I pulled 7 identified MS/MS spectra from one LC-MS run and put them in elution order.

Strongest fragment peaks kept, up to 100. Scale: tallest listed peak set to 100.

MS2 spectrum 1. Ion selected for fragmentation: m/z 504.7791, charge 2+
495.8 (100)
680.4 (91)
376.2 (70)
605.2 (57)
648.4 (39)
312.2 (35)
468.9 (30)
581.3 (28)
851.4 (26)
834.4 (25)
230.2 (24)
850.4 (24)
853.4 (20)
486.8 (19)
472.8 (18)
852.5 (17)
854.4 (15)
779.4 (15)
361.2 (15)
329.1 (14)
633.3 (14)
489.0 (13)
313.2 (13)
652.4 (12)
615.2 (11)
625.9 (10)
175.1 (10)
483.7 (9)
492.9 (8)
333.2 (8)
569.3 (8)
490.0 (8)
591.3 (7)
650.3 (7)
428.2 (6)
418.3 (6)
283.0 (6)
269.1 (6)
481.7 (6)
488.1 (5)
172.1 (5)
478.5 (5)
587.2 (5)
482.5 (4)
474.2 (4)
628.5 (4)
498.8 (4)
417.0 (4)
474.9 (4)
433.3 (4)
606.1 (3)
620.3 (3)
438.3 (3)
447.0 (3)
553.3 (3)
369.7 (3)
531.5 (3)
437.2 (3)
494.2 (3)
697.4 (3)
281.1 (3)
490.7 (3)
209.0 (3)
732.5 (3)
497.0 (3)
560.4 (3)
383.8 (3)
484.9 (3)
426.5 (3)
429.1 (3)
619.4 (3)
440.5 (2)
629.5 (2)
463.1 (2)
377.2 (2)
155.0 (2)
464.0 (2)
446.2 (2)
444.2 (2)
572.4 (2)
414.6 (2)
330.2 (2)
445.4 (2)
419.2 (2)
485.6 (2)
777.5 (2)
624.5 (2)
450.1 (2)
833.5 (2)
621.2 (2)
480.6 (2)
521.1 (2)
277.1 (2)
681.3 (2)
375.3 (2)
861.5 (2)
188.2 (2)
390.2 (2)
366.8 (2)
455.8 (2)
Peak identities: 495.8: p-H2O++; 680.4: b4; 648.4: y6; 312.2: y3-NH3; 581.3: b3; 834.4: b6; 361.2: b1; 329.1: y3; 652.4: a4; 175.1: y1; 333.2: a1; 591.3: y5; 428.2: y4; 418.3: b2; 553.3: a3; 429.1: y4 M+1; 419.2: b2 M+1; 777.5: b5; 681.3: b4 M+1
Assignment: [TMT6plex]-MGYVPGR
Estimated confidence: 99%
Precursor error: +1.1 ppm | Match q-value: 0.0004 | Protein: Tuftelin-interacting protein 11 (TFIP11, Q9UBB9) | Residues the ladder does not order: none

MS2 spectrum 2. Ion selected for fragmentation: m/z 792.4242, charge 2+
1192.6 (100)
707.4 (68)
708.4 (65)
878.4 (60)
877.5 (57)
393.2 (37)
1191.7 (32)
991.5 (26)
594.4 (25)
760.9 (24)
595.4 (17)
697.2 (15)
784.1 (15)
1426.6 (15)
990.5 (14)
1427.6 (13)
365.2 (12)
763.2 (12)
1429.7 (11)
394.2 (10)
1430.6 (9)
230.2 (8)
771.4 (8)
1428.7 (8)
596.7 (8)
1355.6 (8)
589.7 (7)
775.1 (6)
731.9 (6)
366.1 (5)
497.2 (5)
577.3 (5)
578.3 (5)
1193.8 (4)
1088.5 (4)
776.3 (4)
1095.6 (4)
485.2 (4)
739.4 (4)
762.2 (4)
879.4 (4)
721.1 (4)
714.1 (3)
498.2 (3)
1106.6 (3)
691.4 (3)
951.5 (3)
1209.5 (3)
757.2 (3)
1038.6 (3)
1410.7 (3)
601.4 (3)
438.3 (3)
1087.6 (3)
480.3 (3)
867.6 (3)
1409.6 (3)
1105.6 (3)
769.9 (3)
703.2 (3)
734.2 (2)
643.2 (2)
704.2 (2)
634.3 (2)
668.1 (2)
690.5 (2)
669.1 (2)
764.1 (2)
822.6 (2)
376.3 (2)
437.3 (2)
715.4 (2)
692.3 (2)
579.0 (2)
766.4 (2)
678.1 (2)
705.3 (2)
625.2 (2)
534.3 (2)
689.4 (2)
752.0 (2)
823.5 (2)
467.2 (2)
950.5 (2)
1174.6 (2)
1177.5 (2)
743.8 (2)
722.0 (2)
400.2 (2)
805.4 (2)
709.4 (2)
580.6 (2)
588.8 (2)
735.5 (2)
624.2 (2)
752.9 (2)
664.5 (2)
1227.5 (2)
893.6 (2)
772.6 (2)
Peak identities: 707.4: y6; 877.5: b7; 393.2: b1; 1191.7: y12; 594.4: y5; 990.5: b8; 365.2: a1; 394.2: b1 M+1; 596.7: y12++; 497.2: y4; 577.3: y5-NH3; 691.4: b5; 1087.6: b9; 480.3: y4-NH3; 1409.6: b12; 634.3: b4; 690.5: y6-NH3; 822.6: y7; 400.2: y3
Assignment: [TMT6plex]-YPGSGADLPPPQR
Estimated confidence: 99%
Precursor error: +2.0 ppm | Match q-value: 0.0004 | Protein: BRISC complex subunit Abraxas 2 (ABRAXAS2, Q15018) | Residues the ladder does not order: P2-S4, P11-Q12

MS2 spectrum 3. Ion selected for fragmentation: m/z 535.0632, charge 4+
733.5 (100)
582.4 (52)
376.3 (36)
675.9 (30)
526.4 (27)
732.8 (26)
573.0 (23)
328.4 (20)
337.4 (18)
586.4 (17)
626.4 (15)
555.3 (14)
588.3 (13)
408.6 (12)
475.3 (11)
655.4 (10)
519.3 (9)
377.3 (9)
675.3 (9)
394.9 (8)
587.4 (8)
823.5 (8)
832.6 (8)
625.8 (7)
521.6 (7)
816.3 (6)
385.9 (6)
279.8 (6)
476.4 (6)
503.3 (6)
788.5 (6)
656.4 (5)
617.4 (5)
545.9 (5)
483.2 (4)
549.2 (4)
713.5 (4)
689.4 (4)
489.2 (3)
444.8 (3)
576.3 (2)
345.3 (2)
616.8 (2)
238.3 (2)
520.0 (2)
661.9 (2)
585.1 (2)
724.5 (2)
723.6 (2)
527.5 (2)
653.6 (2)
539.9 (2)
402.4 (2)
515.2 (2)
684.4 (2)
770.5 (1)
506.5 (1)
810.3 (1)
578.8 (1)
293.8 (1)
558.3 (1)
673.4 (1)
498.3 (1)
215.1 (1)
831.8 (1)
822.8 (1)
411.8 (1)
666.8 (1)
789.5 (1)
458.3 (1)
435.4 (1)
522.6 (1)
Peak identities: 376.3: y1; 732.8: b11++; 337.4: y4++; 475.3: y2; 655.4: y4-H2O; 377.3: y1 M+1; 675.3: b10++; 394.9: y5++; 625.8: b9++; 788.5: y5; 576.3: y3; 238.3: y2++; 789.5: y5 M+1
Assignment: [TMT6plex]-LERPPETPTVDPTVK[TMT6plex]
Estimated confidence: 99%
Precursor error: +1.9 ppm | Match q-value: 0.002 | Protein: Chromodomain-helicase-DNA-binding protein 4 (CHD4, Q14839) | Residues the ladder does not order: L1-T9

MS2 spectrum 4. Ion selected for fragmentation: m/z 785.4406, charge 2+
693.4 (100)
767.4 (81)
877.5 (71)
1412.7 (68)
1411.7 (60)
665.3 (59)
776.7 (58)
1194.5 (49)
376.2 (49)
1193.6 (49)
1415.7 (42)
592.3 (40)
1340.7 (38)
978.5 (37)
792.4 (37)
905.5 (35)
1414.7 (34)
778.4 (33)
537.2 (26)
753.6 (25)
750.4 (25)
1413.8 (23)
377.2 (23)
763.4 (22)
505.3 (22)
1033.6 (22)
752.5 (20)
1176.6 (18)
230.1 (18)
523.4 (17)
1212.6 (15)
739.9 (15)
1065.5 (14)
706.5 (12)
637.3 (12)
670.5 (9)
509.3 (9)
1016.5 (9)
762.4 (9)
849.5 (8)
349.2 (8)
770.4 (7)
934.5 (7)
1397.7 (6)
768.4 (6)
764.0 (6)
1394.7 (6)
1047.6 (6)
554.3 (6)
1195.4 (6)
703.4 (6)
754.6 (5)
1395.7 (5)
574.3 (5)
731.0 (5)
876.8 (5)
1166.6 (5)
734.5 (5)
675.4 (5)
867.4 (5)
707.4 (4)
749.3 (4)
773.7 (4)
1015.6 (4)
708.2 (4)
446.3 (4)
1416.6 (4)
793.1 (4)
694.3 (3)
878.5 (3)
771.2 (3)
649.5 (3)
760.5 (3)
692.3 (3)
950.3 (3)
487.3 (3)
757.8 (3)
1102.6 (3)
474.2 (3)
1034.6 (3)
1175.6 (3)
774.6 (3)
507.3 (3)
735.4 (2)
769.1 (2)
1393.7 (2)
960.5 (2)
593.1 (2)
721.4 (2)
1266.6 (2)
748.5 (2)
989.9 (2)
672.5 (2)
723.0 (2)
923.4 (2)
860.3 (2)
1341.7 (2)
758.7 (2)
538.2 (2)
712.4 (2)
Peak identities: 693.4: y4; 877.5: b5; 665.3: b3; 776.7: p-H2O++; 1194.5: b8; 376.2: y1; 1193.6: y8; 592.3: y3; 978.5: b6; 792.4: y5; 905.5: y6; 778.4: b4; 537.2: b2; 750.4: a4; 377.2: b1; 505.3: y2; 1033.6: y7; 1176.6: b8-H2O or y8-NH3; 1065.5: b7; 637.3: a3; 509.3: a2; 1016.5: y7-NH3; 849.5: a5; 349.2: a1; 1047.6: b7-H2O; 1195.4: b8 M+1; 574.3: y3-H2O; 1166.6: a8; 675.4: y4-H2O; 1015.6: y7-H2O; 694.3: y4 M+1; 878.5: b5 M+1; 487.3: y2-H2O; 1034.6: y7 M+1; 1175.6: y8-H2O; 960.5: b6-H2O; 538.2: b2 M+1
Assignment: [TMT6plex]-FC[Carbamidomethyl]QLVTSEK[TMT6plex]
Estimated confidence: 99%
Precursor error: +1.8 ppm | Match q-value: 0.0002 | Protein: Probable JmjC domain-containing histone demethylation protein 2C (JMJD1C, Q15652) | Residues the ladder does not order: none

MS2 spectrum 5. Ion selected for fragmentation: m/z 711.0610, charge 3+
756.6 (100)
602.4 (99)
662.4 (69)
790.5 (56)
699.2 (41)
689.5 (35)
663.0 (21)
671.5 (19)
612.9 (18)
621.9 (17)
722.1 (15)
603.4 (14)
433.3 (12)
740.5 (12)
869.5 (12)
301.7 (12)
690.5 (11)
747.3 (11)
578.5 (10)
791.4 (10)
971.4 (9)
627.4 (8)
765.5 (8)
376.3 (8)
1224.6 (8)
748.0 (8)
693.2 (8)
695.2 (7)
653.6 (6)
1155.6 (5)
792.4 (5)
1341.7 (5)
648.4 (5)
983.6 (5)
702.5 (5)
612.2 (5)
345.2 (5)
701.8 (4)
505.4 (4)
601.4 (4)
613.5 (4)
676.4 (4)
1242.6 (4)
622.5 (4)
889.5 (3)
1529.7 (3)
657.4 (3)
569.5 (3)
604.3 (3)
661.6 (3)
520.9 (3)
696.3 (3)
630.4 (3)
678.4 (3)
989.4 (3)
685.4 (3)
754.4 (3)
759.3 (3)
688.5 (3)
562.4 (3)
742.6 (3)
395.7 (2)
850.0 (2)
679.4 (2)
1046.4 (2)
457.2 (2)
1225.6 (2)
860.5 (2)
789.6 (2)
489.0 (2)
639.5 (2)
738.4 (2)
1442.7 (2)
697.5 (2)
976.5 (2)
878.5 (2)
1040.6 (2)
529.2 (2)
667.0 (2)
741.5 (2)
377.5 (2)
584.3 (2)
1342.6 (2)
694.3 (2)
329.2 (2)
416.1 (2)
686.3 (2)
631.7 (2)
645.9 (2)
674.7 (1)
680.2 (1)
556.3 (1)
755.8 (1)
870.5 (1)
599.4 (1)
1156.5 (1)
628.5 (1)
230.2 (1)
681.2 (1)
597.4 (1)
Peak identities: 756.6: b13-H2O++; 602.4: y3; 662.4: b11-H2O++; 790.5: y5; 689.5: y4; 671.5: b11++; 612.9: b10-H2O++; 621.9: b10++; 722.1: b12++; 603.4: y3 M+1; 740.5: b5; 869.5: b6; 301.7: y3++; 690.5: y4 M+1; 578.5: b9++; 791.4: y5 M+1; 627.4: b4; 765.5: b13++; 376.3: y1; 1155.6: b9; 1341.7: b11; 983.6: b7; 345.2: y4++; 505.4: y2; 1242.6: b10; 889.5: y6; 1529.7: b13; 520.9: b8++; 457.2: b2; 1040.6: b8; 741.5: b5 M+1; 1342.6: b11 M+1; 870.5: b6 M+1; 1156.5: b9 M+1; 628.5: b4 M+1
Assignment: [TMT6plex]-VQGLLENGDSVTSPEK[TMT6plex]
Estimated confidence: 99%
Precursor error: +1.8 ppm | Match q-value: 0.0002 | Protein: Lysine-specific demethylase 5C (KDM5C, P41229) | Residues the ladder does not order: V1-Q2, G3-L4

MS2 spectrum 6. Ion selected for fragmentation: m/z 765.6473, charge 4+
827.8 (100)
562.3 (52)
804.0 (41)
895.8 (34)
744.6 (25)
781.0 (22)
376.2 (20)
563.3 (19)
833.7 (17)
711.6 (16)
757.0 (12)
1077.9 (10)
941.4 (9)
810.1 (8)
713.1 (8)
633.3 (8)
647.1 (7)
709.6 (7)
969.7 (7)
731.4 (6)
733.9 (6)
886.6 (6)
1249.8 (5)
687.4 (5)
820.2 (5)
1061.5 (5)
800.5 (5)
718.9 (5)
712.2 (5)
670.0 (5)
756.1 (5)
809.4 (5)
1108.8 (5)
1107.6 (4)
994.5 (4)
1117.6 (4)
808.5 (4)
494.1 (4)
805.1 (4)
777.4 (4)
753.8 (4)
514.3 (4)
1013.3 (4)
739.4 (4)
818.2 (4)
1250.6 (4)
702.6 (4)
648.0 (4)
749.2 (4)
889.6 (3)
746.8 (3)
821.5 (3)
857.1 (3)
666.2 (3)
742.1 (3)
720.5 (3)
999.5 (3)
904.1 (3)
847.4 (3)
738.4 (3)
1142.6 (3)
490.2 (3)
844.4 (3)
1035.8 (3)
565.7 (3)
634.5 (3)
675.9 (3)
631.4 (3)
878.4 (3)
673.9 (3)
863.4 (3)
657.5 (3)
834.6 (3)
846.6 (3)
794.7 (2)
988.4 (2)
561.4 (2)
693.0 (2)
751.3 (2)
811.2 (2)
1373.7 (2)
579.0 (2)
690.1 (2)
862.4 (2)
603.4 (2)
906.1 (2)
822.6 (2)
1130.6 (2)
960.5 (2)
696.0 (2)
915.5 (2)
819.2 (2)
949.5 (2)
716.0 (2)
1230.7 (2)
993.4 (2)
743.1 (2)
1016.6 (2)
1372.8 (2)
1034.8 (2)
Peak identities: 562.3: y2; 376.2: y1; 563.3: y2 M+1; 711.6: b10++; 1077.9: b18++ or y19-H2O++; 941.4: b15++; 633.3: y3; 777.4: y5; 720.5: y4; 634.5: y3 M+1
Assignment: [TMT6plex]-NDIEWGVLHQPPPPAGSEEGSAWK[TMT6plex]
Estimated confidence: 99%
Precursor error: +1.5 ppm | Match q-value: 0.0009 | Protein: Mid1-interacting protein 1 (MID1IP1, Q9NPA3) | Residues the ladder does not order: N1-Q10, P11-A15, G16-E19

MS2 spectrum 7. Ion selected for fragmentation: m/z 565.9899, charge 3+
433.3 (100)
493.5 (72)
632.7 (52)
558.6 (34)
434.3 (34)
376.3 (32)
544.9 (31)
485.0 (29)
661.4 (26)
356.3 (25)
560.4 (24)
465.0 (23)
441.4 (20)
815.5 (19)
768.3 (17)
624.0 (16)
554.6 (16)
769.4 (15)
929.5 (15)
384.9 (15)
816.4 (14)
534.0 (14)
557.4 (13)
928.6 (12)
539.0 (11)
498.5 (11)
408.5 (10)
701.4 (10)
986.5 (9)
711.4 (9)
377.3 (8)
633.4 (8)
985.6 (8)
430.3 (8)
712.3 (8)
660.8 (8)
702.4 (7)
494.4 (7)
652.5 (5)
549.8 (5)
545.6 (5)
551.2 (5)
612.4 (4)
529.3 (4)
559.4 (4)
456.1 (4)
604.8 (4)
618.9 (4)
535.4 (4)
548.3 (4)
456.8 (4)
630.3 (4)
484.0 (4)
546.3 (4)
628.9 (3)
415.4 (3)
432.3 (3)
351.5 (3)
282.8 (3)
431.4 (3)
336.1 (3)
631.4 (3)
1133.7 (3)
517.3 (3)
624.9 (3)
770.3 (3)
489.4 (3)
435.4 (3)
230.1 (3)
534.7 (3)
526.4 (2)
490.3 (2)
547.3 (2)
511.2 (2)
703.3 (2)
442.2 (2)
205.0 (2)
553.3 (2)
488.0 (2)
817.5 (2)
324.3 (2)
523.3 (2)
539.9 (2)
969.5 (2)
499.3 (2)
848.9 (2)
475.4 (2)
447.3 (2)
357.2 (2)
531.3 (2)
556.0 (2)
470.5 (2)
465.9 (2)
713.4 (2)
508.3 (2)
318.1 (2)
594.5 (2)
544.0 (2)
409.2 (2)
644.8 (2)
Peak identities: 433.3: y2; 493.5: b8++; 632.7: b10++; 434.3: y2 M+1; 376.3: y1; 356.3: y4++; 465.0: b7++; 441.4: y6++; 815.5: b6; 768.3: y5; 384.9: y5++; 534.0: y8++; 928.6: b7; 498.5: y7++; 408.5: b6++; 701.4: b5; 711.4: y4; 377.3: y1 M+1; 985.6: b8; 430.3: b2; 612.4: b4-H2O; 630.3: b4; 431.4: b2 M+1; 517.3: b3; 499.3: b3-H2O
Assignment: [TMT6plex]-SLSLANLGM[Oxidation]MGK[TMT6plex]
Estimated confidence: 90%
Could also be: [TMT6plex]-SLSLANLGMM[Oxidation]GK[TMT6plex] (prob. 10%)
Too few site-determining ions to place the modification firmly.
Precursor error: +0.8 ppm | Protein: F-box/LRR-repeat protein 18 (FBXL18, Q96ME1) | Residues the ladder does not order: S1-L2, M9-M10

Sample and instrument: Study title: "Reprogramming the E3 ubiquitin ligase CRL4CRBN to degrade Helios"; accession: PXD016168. The sample was sourced from Homo sapiens. Conditions of this sample: run type: fraction series; strain: Jurkat; material: cells; health: T-cell acute lymphoblastic leukemia cell line; time: 4 hours; tmt channels: vehicle (DMSO) x3, ALV1 1 µM, ALV2 1 µM; fraction: 4. The peptides come from proteins digested with trypsin. Spectra were acquired by CID fragmentation; the instrument was Orbitrap Fusion Lumos. Fragment m/z values are accurate only to about 0.5.